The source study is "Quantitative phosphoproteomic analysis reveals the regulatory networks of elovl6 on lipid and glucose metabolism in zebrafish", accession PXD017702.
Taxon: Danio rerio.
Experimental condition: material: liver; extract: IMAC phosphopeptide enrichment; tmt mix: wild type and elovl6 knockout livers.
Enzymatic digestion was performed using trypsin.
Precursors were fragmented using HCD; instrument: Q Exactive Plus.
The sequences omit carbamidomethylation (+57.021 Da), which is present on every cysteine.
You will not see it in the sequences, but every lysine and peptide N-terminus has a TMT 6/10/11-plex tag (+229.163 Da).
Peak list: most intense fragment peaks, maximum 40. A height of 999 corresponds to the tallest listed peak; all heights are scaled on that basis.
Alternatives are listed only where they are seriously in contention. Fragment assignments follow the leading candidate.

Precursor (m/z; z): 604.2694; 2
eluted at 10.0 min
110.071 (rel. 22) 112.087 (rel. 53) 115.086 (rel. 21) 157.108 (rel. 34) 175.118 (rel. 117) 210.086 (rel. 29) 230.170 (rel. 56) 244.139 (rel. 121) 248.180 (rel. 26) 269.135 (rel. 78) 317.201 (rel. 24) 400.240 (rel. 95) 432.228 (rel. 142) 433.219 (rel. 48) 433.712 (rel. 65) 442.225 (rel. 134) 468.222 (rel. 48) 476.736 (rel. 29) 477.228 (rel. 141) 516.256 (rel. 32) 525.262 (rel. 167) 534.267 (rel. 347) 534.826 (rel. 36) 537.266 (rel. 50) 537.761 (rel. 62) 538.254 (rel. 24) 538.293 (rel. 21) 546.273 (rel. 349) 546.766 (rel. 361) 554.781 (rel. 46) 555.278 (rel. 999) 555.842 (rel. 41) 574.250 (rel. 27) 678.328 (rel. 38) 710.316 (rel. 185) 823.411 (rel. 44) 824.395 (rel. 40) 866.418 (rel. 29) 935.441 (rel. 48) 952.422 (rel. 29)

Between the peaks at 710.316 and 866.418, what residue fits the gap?
The difference is 156.102, which corresponds to arginine (R), residue mass 156.101.

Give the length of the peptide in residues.
Residues: 7.

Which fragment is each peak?
R-NH3 immonium = 112.087 | y1-H2O+ = 157.108 | y1+ = 175.118 | intact tag = 230.170 | y2-H3PO4+ = 244.139 | b1+ = 317.201 | y3-H3PO4+ = 400.240 | b2+ = 432.228 | b5++ = 433.712 | b6-H3PO4++ = 468.222 | parent-H3PO4++ = 555.278 | y5-H3PO4+ = 678.328 | b4+ = 710.316 | b5+ = 866.418 | b6-H3PO4+ = 935.441

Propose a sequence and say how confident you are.
  SDYDRS[Phospho]R (0.99)

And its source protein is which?
Serrate RNA effector molecule homolog (srrt, Q66I22), residues 21 to 27; the same sequence is also encoded elsewhere (other genes: 1).